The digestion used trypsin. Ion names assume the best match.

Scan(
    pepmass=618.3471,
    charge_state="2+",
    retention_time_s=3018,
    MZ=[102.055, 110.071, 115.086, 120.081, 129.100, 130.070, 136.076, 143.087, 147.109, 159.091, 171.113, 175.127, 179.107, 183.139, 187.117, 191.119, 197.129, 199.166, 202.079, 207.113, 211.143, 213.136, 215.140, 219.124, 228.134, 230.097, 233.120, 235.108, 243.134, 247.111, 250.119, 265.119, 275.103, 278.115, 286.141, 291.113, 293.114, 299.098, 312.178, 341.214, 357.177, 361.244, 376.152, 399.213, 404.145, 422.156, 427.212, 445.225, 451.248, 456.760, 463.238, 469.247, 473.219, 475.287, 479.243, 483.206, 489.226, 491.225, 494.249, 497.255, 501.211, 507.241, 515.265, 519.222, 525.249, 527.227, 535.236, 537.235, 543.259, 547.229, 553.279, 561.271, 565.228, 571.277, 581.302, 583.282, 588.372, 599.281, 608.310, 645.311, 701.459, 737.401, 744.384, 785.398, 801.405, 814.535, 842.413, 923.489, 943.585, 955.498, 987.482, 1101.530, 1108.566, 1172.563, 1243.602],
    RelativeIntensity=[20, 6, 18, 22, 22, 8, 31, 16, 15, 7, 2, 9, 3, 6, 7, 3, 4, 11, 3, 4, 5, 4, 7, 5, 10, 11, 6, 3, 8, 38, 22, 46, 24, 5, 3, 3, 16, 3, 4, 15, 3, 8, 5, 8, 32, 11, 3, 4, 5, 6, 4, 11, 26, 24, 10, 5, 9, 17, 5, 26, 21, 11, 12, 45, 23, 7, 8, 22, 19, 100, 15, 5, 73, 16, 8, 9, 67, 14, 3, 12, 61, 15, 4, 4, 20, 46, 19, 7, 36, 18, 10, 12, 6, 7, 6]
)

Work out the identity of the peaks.
- 102.055: a1
- 136.076: Y immonium
- 265.119: a2
- 275.103: b2-H2O
- 293.114: b2
- 361.244: y3
- 404.145: b3-H2O
- 422.156: b3
- 475.287: y4
- 535.236: b4
- 588.372: y5
- 701.459: y6
- 814.535: y7
- 943.585: y8

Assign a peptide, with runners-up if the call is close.
EYELILNITK [very high, 99%]

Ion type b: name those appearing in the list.
b2, b3 and b4.

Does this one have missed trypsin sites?
None present.

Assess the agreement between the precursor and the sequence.
Error -1.0 ppm vs. calculated m/z 618.3477.

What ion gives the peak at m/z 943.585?
The identity of the m/z 943.585 peak is y8: the last 8 residues (ELILNITK), charge 1+.